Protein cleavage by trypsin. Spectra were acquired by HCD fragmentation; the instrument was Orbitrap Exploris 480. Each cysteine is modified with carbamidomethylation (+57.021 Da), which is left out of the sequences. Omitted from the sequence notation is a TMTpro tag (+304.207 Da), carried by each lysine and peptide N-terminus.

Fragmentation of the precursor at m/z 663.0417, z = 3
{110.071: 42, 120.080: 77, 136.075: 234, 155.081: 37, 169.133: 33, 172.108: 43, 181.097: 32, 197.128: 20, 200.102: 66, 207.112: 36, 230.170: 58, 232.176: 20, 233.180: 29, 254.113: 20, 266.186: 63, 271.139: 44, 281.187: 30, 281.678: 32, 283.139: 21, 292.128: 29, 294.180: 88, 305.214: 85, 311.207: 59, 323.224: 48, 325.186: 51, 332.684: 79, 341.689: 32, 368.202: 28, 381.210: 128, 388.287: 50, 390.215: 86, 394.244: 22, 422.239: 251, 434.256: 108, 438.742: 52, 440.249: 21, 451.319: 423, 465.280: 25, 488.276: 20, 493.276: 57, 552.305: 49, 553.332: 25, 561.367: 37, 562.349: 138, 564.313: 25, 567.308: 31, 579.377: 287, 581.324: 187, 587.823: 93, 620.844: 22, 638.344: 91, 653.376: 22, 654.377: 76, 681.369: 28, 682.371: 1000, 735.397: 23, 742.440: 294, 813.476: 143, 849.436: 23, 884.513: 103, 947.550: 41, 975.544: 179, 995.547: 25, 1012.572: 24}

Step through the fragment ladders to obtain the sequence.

The precursor has m/z 663.0417 and charge 3+, which gives a neutral mass of 1986.103 Da.

y ladder, read from the C-terminal end, beginning with water plus a proton (19.018):
y1 451.319: +432.301 = K(+304.21)
y2 579.377: +128.058 = Q
y3 742.440: +163.063 = Y
y4 813.476: +71.036 = A
y5 884.513: +71.037 = A
y6 1012.572: +128.059 = Q
Taking the last y ion from MH+ leaves 974.54 = a gap (residues unknown)

b-ion ladder, read starting at the N-terminus, from a single proton (1.007):
b1 434.256: +433.249 = E with the terminal +304.21
b2 581.324: +147.068 = F
b3 682.371: +101.047 = T
b? 975.544: +293.173 = a gap that fits H + R (order open)

The steps fix EFT{293.173}QAAYQK, where a mass stands for residues that they leave open.

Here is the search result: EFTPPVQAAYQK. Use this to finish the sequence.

293.173: PPV, 293.174 by calculation
The peptide's calculated mass is 1986.107 Da.

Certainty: 0.99
Assigned peaks: imm. F = 120.080; imm. Y = 136.075; internal PV-28 = 169.133; internal QA-28 = 172.108; internal PV = 197.128; internal QA = 200.102; internal QAA = 271.139; y2-17^2 = 281.678; internal YQ = 292.128; internal PPV = 294.180; whole tag = 305.214; internal PVQ = 325.186; internal PPVQ = 422.239; b1 = 434.256; y1 = 451.319; internal PPVQA = 493.276; a2 = 553.332; y2-18 = 561.367; y2-17 = 562.349; internal PPVQAA = 564.313; y2 = 579.377; b2 = 581.324; y9^2 = 653.376; a3 = 654.377; b3 = 682.371; y3 = 742.440; y4 = 813.476; y5 = 884.513; a6 = 947.550; b6 = 975.544; y6-17 = 995.547; y6 = 1012.572